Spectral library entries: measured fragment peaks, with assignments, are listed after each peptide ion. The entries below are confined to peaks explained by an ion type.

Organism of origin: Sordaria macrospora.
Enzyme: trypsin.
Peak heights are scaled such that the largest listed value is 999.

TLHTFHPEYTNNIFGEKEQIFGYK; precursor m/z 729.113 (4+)
[215.139, 60][b2] [227.102, 176][int(PE)] [239.114, 97][int(HT)] [310.176, 82][y2] [352.197, 105][b3] [367.199, 201][y3] [369.188, 37][b6^2] [386.181, 143][int(HTF)] [390.164, 36][int(PEY)] [453.247, 40][b4]
[493.200, 40][int(YTNN)] [514.264, 220][y4] [523.240, 144][int(HTFH)] [582.301, 78][b5-18] [627.348, 43][y5] [662.314, 39][b11-18^2] [719.338, 223][b12-18^2] [737.369, 290][b6] [755.406, 163][y6] [843.925, 37][y14^2]
[866.432, 60][y7-18] [884.455, 196][y7] [885.446, 103][y15-18^2] [900.427, 42][y22^3] [975.986, 166][y16^2] [1012.545, 127][y8] [1141.571, 40][y9] [1198.609, 543][y10] [1341.625, 309][b11] [1345.677, 999][y11]
[1455.651, 411][b12] [1787.884, 163][y15] [2177.048, 996][y18]
Conf.: 99%